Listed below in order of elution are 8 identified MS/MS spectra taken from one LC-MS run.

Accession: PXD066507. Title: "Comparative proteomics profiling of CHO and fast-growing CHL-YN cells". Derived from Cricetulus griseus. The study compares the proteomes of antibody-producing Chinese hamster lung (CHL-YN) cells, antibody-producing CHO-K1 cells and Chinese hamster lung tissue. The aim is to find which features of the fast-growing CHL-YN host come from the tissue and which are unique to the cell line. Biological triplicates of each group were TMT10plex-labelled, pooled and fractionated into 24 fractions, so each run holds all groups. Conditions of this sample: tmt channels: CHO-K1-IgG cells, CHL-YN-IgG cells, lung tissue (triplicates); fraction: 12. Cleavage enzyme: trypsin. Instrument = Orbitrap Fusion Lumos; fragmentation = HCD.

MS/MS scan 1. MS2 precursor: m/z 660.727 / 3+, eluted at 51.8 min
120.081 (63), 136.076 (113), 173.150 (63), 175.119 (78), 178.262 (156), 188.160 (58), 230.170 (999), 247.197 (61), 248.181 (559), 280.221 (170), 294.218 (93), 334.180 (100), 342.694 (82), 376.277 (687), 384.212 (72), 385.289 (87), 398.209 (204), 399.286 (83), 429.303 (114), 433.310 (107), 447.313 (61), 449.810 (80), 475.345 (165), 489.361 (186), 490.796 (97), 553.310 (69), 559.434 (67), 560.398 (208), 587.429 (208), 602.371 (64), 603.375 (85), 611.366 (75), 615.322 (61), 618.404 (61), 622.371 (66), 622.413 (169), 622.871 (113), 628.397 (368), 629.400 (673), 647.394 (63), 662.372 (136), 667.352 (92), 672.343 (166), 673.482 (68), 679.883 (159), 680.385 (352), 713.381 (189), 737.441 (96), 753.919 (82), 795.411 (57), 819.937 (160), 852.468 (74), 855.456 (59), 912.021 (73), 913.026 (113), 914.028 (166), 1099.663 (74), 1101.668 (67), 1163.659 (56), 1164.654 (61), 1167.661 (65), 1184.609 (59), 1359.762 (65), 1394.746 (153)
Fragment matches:
376.277 y1 +K[TMT6plex]
475.345 y2 +V
622.413 y3 +F
737.441 y4 +D
852.468 y5 +D
587.429 b1 +[TMT6plex]-K[TMT6plex]
294.218 b1++
399.286 b3++ +PL
449.810 b4++ +T
622.371 b7++ +TED
679.883 b8++ +D
559.434 a1
120.081 imm. F
230.170 intact tag
Assignment: [TMT6plex]-K[TMT6plex]PLTTEDDFVK[TMT6plex], 0.99
Calculated monoisotopic mass: 1979.1548 Da
Intensity explained: 32%

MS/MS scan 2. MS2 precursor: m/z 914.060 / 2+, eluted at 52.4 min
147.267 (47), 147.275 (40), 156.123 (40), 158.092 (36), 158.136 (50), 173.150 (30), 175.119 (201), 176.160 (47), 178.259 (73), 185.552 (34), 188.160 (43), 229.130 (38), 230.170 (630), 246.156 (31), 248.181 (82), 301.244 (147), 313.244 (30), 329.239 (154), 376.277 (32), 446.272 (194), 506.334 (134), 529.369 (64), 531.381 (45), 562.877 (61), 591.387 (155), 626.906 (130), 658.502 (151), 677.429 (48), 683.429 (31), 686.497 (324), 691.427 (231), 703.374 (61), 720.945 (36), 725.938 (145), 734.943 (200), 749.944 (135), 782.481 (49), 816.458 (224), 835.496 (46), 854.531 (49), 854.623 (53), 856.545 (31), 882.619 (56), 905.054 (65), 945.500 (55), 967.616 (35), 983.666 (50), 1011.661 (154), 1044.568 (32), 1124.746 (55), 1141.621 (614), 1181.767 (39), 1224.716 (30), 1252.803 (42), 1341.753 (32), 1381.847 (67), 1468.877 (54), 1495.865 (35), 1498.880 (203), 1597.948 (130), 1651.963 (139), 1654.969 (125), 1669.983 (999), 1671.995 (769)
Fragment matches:
175.119 y1 +R
246.156 y2 +A
446.272 y4 +SL
703.374 y7 +GAE
816.458 y8 +I
945.500 y9 +E
1044.568 y10 +V
1141.621 y11 +P
1498.880 y12 +K[TMT6plex]
749.944 y12++
329.239 b1 +[TMT6plex]-V
686.497 b2 +K[TMT6plex]
882.619 b4 +PV
1011.661 b5 +E
1124.746 b6 +I
562.877 b6++
1181.767 b7 +G
591.387 b7++
1252.803 b8 +A
626.906 b8++
1381.847 b9 +E
691.427 b9++
1468.877 b10 +S
734.943 b10++
158.092 y1-NH3
229.130 y2-NH3
725.938 b10-H2O++
782.481 b11-H2O++
301.244 a1
658.502 a2
854.623 a4
983.666 a5
905.054 parent-H2O++
683.429 int K[TMT6plex]PVE
230.170 intact tag
Assignment: [TMT6plex]-VK[TMT6plex]PVEIGAESLAR, 0.99
Calculated monoisotopic mass: 1826.1031 Da
Intensity explained: 60%

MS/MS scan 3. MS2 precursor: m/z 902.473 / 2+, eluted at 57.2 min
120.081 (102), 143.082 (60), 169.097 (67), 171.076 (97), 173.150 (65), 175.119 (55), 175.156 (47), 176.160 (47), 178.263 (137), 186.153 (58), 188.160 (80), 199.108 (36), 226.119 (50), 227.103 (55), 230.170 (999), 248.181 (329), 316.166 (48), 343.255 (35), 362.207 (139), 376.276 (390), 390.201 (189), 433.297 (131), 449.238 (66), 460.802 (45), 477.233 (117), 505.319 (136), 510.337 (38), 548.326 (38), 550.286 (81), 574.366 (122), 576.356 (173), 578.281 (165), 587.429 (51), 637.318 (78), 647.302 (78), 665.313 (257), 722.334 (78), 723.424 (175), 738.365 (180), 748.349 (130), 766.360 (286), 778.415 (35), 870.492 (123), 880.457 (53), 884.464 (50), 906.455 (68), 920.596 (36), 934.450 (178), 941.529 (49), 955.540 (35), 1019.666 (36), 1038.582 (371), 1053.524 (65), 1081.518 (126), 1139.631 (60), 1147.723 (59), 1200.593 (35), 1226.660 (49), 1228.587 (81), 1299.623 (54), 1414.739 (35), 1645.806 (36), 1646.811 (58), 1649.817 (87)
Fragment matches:
376.276 y1 +K[TMT6plex]
505.319 y2 +E
576.356 y3 +A
723.424 y4 +F
870.492 y5 +F
941.529 y6 +A
1038.582 y7 +P
1139.631 y8 +T
1226.660 y9 +S
1414.739 y11 +ST
390.201 b1 +[TMT6plex]-C[Carbamidomethyl]
477.233 b2 +S
578.281 b3 +T
665.313 b4 +S
766.360 b5 +T
934.450 b7 +PA
1081.518 b8 +F
1228.587 b9 +F
1299.623 b10 +A
647.302 b4-H2O
748.349 b5-H2O
362.207 a1
449.238 a2
550.286 a3
637.318 a4
738.365 a5
906.455 a7
1053.524 a8
1200.593 a9
169.097 int PA
199.108 int TP
316.166 int PAF
120.081 imm. F
230.170 intact tag
Assignment: [TMT6plex]-C[Carbamidomethyl]STSTPAFFAEK[TMT6plex], 0.99
Calculated monoisotopic mass: 1802.9279 Da
Intensity explained: 71%

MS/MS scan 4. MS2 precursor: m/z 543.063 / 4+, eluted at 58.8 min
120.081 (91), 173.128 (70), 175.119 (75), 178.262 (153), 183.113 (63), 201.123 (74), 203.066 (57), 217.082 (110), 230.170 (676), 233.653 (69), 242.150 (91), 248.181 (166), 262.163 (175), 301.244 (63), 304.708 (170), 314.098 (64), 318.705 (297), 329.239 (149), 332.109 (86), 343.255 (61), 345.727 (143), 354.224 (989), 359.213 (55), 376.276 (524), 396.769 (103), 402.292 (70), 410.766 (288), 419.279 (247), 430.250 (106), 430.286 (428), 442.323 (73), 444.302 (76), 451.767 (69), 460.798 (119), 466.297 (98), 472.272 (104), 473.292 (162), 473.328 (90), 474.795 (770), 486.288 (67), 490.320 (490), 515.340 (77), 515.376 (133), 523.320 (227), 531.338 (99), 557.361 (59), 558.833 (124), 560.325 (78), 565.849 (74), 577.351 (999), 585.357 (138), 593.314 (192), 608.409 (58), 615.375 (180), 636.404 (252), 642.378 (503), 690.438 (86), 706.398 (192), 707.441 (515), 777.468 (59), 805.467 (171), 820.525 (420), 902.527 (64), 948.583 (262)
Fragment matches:
376.276 y1 +K[TMT6plex]
490.320 y2 +N
577.351 y3 +S
690.438 y4 +L
777.468 y5 +S
329.239 b1 +[TMT6plex]-V
466.297 b2 +H
233.653 b2++
523.320 b3 +G
262.163 b3++
636.404 b4 +L
318.705 b4++
707.441 b5 +A
354.224 b5++
820.525 b6 +L
410.766 b6++
948.583 b7 +Q
474.795 b7++
531.338 b8++ +I
473.292 y2-NH3
560.325 y3-NH3
565.849 b9-H2O++
301.244 a1
608.409 a4
173.128 int IS-CO
183.113 int IS-H2O
201.123 int IS
203.066 int DS
217.082 int SE
242.150 int LQ
314.098 int SED-H2O
332.109 int SED
230.170 intact tag
Assignment: [TMT6plex]-VHGLALQISEDSLSNK[TMT6plex], 0.99
Calculated monoisotopic mass: 2168.2207 Da
Intensity explained: 66%
Taxon: Cricetulus griseus

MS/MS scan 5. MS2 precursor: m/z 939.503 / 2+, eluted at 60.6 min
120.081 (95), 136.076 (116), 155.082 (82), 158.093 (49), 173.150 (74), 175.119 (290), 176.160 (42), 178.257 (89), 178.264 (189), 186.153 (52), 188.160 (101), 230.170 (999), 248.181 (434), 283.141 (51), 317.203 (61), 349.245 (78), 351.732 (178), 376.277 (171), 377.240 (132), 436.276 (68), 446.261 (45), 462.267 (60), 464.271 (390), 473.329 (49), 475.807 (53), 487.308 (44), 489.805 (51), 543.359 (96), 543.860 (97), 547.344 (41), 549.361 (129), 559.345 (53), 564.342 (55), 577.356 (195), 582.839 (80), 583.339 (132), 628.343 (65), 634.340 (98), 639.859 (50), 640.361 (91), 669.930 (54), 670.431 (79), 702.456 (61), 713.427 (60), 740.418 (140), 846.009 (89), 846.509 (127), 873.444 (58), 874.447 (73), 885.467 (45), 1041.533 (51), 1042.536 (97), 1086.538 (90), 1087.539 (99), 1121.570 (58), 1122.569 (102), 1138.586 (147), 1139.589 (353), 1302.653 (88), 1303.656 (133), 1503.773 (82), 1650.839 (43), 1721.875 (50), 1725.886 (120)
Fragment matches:
175.119 y1 +R
462.267 y4 +SSL
873.444 y8
1041.533 y10 +PA
1138.586 y11 +P
377.240 b1 +[TMT6plex]-F
464.271 b2 +S
577.356 b3 +I
740.418 b4 +Y
1503.773 b12
158.093 y1-NH3
446.261 b2-H2O
559.345 b3-H2O
349.245 a1
436.276 a2
549.361 a3
283.141 int PGQ
120.081 imm. F
136.076 imm. Y
230.170 intact tag
Assignment: [TMT6plex]-FSIYPPAPGQESSLR, 0.99
Calculated monoisotopic mass: 1876.9886 Da
Intensity explained: 43%
Taxon: Cricetulus griseus

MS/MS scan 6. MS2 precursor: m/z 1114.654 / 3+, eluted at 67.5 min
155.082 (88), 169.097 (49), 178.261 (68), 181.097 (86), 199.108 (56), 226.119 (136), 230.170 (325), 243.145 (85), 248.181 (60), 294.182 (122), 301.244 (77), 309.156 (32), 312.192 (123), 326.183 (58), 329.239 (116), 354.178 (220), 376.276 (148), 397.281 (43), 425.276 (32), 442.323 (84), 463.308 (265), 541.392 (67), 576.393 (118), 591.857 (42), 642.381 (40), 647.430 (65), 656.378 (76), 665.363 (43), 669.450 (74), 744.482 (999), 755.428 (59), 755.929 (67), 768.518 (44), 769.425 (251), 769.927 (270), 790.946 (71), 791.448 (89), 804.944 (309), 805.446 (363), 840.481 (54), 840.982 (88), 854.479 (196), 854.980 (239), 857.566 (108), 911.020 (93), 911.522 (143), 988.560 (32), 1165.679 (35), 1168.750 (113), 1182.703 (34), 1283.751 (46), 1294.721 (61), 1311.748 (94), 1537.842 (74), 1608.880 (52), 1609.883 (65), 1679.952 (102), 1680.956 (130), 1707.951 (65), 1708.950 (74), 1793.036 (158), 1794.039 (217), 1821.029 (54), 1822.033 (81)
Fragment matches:
376.276 y1 +K[TMT6plex]
463.308 y2 +S
576.393 y3 +I
647.430 y4 +A
744.482 y5 +P
857.566 y6 +I
1168.750 y9 +PTL
329.239 b1 +[TMT6plex]-V
442.323 b2 +L
541.392 b3 +V
669.450 b4 +Q
768.518 b5 +V
1182.703 b8 +REE
591.857 b8++
1311.748 b9 +E
656.378 b9++
1537.842 b11 +PE
769.425 b11++
1608.880 b12 +A
804.944 b12++
1707.951 b13 +V
854.479 b13++
1821.029 b14 +L
911.020 b14++
1165.679 b8-NH3
1294.721 b9-NH3
301.244 a1
1283.751 a9
1679.952 a13
1793.036 a14
155.082 int PG
169.097 int PA
181.097 int PT-H2O
199.108 int PT
226.119 int QP
294.182 int PTL-H2O
312.192 int PTL
354.178 int PGAQ
425.276 int PTLI
230.170 intact tag
769.927 b11++ 13C
805.446 b12++ 13C
854.980 b13++ 13C
911.522 b14++ 13C
1609.883 b12 13C
1680.956 a13 13C
1708.950 b13 13C
1794.039 a14 13C
1822.033 b14 13C
Assignment: [TMT6plex]-VLVQVREEEPEAVLPGAQPTLIPAISK[TMT6plex], 0.99
Calculated monoisotopic mass: 3340.9376 Da
Intensity explained: 88%

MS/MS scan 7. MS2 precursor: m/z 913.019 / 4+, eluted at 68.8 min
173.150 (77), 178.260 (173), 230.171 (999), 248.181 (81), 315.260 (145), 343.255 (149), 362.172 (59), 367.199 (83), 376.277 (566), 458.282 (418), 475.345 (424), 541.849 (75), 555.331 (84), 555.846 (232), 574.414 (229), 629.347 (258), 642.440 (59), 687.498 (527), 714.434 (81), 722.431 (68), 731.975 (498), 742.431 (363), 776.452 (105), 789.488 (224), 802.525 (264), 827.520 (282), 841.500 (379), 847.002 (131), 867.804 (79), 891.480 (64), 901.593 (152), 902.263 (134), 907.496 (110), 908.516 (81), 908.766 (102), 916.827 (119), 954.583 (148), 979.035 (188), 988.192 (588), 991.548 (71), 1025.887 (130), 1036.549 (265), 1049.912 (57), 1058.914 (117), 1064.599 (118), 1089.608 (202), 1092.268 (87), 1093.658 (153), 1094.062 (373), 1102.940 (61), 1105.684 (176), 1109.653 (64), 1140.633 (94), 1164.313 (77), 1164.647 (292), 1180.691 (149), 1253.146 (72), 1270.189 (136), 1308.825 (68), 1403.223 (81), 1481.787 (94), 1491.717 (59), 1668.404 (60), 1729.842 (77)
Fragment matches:
376.277 y1 +K[TMT6plex]
475.345 y2 +V
574.414 y3 +V
687.498 y4 +L
802.525 y5 +D
901.593 y6 +V
1105.684 y8 +GF
731.975 y9++ +K[TMT6plex]
789.488 y10++ +D
847.002 y11++ +D
991.548 y14++ +SSD
1089.608 y16++ +PV
1270.189 y19++ +PYT
1064.599 y25+++
1102.940 y26+++ +D
343.255 b1 +[TMT6plex]-I
458.282 b2 +D
629.347 b4 +GN
742.431 b5 +L
841.500 b6 +V
954.583 b7 +I
555.846 b8++ +R
979.035 b16++
1036.549 b17++ +D
1094.062 b18++ +D
867.804 b20+++ +K[TMT6plex]G
916.827 b21+++ +F
1481.787 b23++ +VD
988.192 b23+++
1025.887 b24+++ +L
1058.914 b25+++ +V
1093.658 b8-NH3
315.260 a1
714.434 a5
908.516 parent-H2O++++
908.766 parent-NH3++++
362.172 int PYT
230.171 intact tag
Assignment: [TMT6plex]-IDGNLVIRPYTPVSSDDDK[TMT6plex]GFVDLVVK[TMT6plex], 0.99
Calculated monoisotopic mass: 3648.0383 Da
Intensity explained: 78%

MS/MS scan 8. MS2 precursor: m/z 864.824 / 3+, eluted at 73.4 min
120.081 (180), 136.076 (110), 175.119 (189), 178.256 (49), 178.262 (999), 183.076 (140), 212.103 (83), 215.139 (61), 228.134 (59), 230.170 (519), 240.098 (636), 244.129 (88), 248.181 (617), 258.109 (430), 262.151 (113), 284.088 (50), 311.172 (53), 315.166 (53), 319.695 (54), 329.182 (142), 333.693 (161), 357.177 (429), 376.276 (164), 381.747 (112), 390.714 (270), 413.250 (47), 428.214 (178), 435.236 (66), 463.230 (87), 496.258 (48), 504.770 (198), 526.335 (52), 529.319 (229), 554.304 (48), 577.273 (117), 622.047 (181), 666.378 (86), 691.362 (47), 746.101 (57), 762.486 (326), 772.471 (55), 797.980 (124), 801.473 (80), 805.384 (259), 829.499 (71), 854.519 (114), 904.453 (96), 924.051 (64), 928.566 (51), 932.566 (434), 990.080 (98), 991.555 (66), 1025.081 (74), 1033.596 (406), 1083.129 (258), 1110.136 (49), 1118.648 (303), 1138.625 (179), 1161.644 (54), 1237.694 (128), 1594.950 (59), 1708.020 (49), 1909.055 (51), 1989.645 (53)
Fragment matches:
175.119 y1 +R
762.486 y4 +MK[TMT6plex]V
381.747 y4++
991.555 y6 +ND
1138.625 y7 +F
1237.694 y8 +V
1594.950 y9 +K[TMT6plex]
797.980 y9++
1708.020 y10 +I
854.519 y10++
932.566 y12++ +GV
990.080 y13++ +D
1033.596 y14++ +S
1083.129 y15++ +V
1118.648 y16++ +A
258.109 b3 +[Acetyl]-ASG
357.177 b4 +V
428.214 b5 +A
924.051 y12-NH3++
1025.081 y14-NH3++
1110.136 y16-NH3++
183.076 b2-H2O
240.098 b3-H2O
329.182 a4
228.134 int GVA
244.129 int SGV
315.166 int SGVA
120.081 imm. F
230.170 intact tag
Assignment: [Acetyl]-ASGVAVSDGVIK[TMT6plex]VFNDMK[TMT6plex]VR, 0.99
Calculated monoisotopic mass: 2591.4511 Da
Intensity explained: 55%
Taxon: Cricetulus griseus